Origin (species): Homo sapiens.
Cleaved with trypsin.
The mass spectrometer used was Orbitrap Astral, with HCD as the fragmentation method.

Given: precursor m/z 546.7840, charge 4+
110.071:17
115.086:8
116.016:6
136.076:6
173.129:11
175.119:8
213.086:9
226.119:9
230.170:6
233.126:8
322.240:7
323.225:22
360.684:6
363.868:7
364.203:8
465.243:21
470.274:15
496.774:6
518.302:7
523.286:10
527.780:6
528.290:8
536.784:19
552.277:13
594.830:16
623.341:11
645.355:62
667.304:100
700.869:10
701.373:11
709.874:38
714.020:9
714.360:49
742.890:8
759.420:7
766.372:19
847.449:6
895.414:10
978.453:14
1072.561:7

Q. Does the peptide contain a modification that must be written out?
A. Yes, it has a TMTpro tag on the N-terminus and carbamidomethylation on C1.

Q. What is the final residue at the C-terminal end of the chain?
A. Arginine, R.

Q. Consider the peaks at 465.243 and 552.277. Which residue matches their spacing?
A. The two peaks differ by 87.034; this matches serine (S), residue mass 87.032.

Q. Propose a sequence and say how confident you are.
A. [TMTpro]-C[Carbamidomethyl]SDVETVPQTHRPTPR (confidence 99%)

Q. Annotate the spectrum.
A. 110.071 (immonium H) | 175.119 (y1) | 226.119 (internal-PQ) | 363.868 (y9^3) | 364.203 (y9^3 M+1) | 465.243 (b1) | 470.274 (y4) | 496.774 (y8^2) | 536.784 (y9-17^2) | 552.277 (b2) | 594.830 (y10^2) | 645.355 (y11^2) | 667.304 (b3) | 700.869 (y12-18^2) | 701.373 (y12-17^2) | 709.874 (y12^2) | 759.420 (y13^2) | 766.372 (b4) | 847.449 (y7-17) | 895.414 (b5) | 978.453 (b6-18) | 1072.561 (y9-17)